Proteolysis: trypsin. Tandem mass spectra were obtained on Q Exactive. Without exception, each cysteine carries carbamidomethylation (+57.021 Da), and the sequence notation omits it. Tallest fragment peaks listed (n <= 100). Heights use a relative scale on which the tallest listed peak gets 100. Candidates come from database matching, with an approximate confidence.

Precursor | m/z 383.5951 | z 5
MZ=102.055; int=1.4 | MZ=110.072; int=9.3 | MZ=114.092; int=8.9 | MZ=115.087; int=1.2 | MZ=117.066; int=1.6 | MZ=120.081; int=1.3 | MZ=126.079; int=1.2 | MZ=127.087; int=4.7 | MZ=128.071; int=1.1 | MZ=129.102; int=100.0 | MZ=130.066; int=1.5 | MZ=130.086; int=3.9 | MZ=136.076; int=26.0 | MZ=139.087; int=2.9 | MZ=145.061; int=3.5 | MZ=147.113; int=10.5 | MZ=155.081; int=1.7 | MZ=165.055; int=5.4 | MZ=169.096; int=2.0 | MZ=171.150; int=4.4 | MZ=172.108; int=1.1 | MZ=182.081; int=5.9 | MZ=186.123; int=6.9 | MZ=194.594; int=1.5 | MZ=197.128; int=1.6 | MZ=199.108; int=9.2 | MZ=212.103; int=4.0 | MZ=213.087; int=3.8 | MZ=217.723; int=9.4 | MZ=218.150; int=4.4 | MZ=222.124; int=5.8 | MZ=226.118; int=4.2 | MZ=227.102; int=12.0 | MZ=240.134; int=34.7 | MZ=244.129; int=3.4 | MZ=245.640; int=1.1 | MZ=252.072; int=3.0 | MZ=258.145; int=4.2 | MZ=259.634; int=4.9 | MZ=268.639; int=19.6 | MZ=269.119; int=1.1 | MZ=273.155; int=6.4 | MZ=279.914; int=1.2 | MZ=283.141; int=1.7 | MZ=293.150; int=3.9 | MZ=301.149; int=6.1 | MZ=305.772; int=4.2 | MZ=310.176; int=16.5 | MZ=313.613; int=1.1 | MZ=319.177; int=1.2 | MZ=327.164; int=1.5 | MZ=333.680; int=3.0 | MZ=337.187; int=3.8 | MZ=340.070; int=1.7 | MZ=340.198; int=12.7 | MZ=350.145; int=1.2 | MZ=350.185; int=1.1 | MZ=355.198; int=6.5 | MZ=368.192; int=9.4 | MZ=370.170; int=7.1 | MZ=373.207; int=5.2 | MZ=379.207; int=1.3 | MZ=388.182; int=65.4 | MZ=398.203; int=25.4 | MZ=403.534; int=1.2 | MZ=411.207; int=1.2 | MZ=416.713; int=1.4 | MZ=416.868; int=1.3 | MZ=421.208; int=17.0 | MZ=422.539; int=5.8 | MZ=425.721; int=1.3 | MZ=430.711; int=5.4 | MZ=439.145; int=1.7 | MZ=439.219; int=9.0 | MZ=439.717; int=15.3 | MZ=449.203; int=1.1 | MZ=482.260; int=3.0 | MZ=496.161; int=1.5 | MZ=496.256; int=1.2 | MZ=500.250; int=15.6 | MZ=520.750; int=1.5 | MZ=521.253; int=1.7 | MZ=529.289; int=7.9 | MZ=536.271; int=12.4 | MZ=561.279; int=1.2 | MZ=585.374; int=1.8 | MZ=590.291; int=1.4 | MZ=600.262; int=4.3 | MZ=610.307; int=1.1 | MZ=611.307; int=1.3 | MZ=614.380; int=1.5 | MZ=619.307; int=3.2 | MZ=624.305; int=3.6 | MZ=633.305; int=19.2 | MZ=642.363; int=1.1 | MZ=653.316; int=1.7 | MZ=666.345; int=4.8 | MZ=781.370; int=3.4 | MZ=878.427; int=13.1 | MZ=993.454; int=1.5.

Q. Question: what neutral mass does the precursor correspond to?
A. Take the m/z, subtract 1.00728, multiply what remains by 5, and you get 1912.939 Da.

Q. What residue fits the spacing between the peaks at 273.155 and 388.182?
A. Observed difference: 115.027. Matching residue: aspartate (D). Residue mass: 115.027.

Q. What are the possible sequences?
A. SGKDPN[Deamidated]HFRPAGLPEKY
Confidence: 0.95

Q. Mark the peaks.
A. 388.182 = b4; 136.076 = immonium Y; 398.203 = internal-GKDP; 268.639 = y4++; 633.305 = b12++; 421.208 = y3-H2O; 310.176 = y2; 536.271 = y4; 110.072 = immonium H; 439.219 = y3; 370.170 = b4-H2O; 355.198 = internal-PEK; 273.155 = b3; 301.149 = internal-GKD; 182.081 = y1; 422.539 = b12+++; 259.634 = y4-H2O++; 600.262 = b6; 226.118 = internal-PAG; 293.150 = y2-NH3; 337.187 = internal-PEK-H2O; 624.305 = b12-H2O++; 145.061 = b2; 653.316 = internal-PN[Deamidated]HFR; 521.253 = b9++ M+1; 117.066 = a2; 194.594 = b4++; 520.750 = b9++; 102.055 = immonium E; 120.081 = immonium F; 350.145 = internal-PN[Deamidated]H; 403.534 = b11+++

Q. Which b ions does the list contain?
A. b2, b3, b4, b6, b9, b11 and b12.

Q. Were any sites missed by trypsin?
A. 2; cleavage was missed after K3 and K16.

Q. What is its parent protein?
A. Serum amyloid A-1 protein (SAA1, P0DJI8), residues 106 to 122.

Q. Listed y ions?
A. y1, y2, y3 and y4.